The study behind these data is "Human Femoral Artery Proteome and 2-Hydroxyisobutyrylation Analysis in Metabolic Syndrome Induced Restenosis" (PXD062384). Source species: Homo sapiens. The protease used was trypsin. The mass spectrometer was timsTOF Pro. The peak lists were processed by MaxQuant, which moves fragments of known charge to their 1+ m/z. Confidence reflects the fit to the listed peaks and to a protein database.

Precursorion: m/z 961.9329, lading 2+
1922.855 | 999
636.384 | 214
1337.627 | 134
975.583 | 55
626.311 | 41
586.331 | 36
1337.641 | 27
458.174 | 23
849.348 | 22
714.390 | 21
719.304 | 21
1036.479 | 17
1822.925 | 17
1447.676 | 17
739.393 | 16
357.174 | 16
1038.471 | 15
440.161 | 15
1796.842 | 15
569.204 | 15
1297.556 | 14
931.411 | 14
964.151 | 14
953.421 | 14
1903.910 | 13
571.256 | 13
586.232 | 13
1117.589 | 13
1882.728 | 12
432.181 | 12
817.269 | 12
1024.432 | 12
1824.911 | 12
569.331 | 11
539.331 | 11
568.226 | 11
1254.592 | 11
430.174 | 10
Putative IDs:
#1 C[Carbamidomethyl]VN[Ammonia-loss]TQPGFHC[Carbamidomethyl]LPC[Carbamidomethyl]PPR, probability 0.40
#2 something unlisted, probability 0.60
Measured neutral mass: 1921.851 Da
Peak assignments: a4 (430.174); b4-H2O (440.161); b4 (458.174); b5-H2O (568.226); b5-NH3 (569.204); b5 (586.232); y5 (626.311); y6 (739.393); parent-NH3^2 (953.421); b9 (1024.432); y8 (1036.479); b11 (1297.556); y11 (1337.627); parent (1922.855)